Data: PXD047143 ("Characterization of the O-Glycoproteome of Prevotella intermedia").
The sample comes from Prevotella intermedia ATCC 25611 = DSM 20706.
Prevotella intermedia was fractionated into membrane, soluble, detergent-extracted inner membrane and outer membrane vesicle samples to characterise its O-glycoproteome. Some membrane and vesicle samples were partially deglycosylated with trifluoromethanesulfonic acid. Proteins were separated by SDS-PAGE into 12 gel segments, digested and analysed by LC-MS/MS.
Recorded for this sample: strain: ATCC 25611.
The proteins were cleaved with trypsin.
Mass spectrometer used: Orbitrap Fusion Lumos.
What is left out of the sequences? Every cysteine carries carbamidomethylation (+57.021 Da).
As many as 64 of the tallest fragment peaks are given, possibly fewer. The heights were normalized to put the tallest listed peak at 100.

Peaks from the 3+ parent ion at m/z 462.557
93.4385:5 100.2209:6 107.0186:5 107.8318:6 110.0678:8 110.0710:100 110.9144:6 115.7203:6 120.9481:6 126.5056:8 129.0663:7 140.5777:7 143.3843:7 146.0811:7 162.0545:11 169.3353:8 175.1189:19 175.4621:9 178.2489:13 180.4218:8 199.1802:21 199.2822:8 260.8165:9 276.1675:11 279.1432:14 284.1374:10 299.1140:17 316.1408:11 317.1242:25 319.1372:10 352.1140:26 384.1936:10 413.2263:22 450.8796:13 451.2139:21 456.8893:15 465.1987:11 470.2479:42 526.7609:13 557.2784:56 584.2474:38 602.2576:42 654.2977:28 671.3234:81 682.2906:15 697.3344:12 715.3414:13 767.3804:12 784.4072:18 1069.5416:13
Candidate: H(+15.99)YDGLLNSGHTR (75%)
Observed mass: 1384.649 Da
What each peak is:
110.0710 → Imm-H
175.1189 → y1
276.1675 → y2
279.1432 → y5 2+
299.1140 → b2-H2O
317.1242 → b2
384.1936 → y7-NH3 2+
413.2263 → y3
470.2479 → y4
526.7609 → y10-NH3 2+
557.2784 → y5
584.2474 → b5-H2O
602.2576 → b5
654.2977 → y6-NH3
671.3234 → y6
697.3344 → b6-H2O
715.3414 → b6
767.3804 → y7-NH3
784.4072 → y7
1069.5416 → y10